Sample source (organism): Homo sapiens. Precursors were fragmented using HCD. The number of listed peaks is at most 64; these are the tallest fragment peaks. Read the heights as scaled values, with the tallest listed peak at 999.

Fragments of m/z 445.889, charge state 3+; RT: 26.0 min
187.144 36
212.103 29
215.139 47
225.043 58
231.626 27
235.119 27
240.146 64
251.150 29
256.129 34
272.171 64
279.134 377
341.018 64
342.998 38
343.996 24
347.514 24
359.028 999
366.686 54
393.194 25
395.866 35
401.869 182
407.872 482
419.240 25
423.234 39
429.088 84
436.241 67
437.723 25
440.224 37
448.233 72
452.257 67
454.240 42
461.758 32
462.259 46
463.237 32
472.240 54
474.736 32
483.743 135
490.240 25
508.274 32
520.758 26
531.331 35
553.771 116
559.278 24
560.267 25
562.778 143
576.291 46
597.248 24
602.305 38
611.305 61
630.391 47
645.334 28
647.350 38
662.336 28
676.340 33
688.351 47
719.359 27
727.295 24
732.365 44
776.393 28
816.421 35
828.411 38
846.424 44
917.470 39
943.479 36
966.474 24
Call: [+43.0058]-APGTPHSHTKPY
Match confidence: 0.99
Modified residues: carbamylation on the N-terminus | Elemental formula: C59H86N18O18 | Calculated monoisotopic mass: 1334.6367 Da | Source protein: Large ribosomal subunit protein eL18 (RPL18, Q07020) | Organism: Homo sapiens | Observed mass: 1334.645 Da | Order not fixed by the main ion series: G3-T4, P5-H6, T9-K10, P11-Y12
Explained peaks: 279.134 = y2 +PY; 508.274 = y4 +TK; 645.334 = y5 +H; 732.365 = y6 +S; 366.686 = y6(2+); 966.474 = y8 +PH; 483.743 = y8(2+); 562.778 = y10(2+) +GT; 611.305 = y11(2+) +P; 407.872 = y11(3+); 212.103 = b2 +[+43.0058]-AP; 474.736 = y8-H2O(2+); 553.771 = y10-H2O(2+); 602.305 = y11-H2O(2+); 256.129 = internal PGT; 454.240 = internal SHTK; 490.240 = internal PGTPH; 688.351 = internal PHSHTK